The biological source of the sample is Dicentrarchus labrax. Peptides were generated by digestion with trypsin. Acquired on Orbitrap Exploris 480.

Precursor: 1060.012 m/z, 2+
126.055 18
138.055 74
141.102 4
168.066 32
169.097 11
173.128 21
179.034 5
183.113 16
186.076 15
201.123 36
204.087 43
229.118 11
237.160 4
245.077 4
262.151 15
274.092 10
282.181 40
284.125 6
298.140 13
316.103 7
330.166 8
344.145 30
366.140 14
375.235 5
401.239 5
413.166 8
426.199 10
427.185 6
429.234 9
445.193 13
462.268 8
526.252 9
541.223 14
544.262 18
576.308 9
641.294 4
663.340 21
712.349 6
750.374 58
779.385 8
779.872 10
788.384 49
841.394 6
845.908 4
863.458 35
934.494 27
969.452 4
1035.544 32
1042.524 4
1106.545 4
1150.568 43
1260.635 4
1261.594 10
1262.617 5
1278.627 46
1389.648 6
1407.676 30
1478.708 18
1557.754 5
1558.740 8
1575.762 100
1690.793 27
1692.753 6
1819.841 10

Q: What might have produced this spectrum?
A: VTVEDPAEQDTALSSNSISR
Confidence: almost certain

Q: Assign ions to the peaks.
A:
internal PA-CO 141.102
internal PA 169.097
a2 173.128
b2-H2O 183.113
b2 201.123
internal VE 229.118
internal ED 245.077
y2 262.151
b3-H2O 282.181
internal DPA 284.125
internal PAE 298.140
internal TVE 330.166
internal VED 344.145
y3 375.235
a4 401.239
internal EDPA 413.166
internal PAEQ 426.199
b4 429.234
internal TVED 445.193
y4 462.268
b5-H2O 526.252
internal PAEQD 541.223
b5 544.262
y5 576.308
y6 663.340
b7 712.349
y7 750.374
y15-H2O 2+ 779.385
y15-NH3 2+ 779.872
y15 2+ 788.384
b8 841.394
y8 863.458
y9 934.494
b9 969.452
y10 1035.544
y11 1150.568
y12-NH3 1261.594
y12 1278.627
y13-H2O 1389.648
y13 1407.676
y14 1478.708
y15-H2O 1557.754
y15-NH3 1558.740
y15 1575.762
y16 1690.793
y17 1819.841

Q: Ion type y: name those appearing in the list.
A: y2, y3, y4, y5, y6, y7, y8, y9, y10, y11, y12, y13, y14, y15, y16 and y17.

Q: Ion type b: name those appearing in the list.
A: b2, b4, b5, b7, b8 and b9.

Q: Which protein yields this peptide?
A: Thyroxine-binding globulin (LOC127375470, A0A8P4KNY5), residues 27 to 46.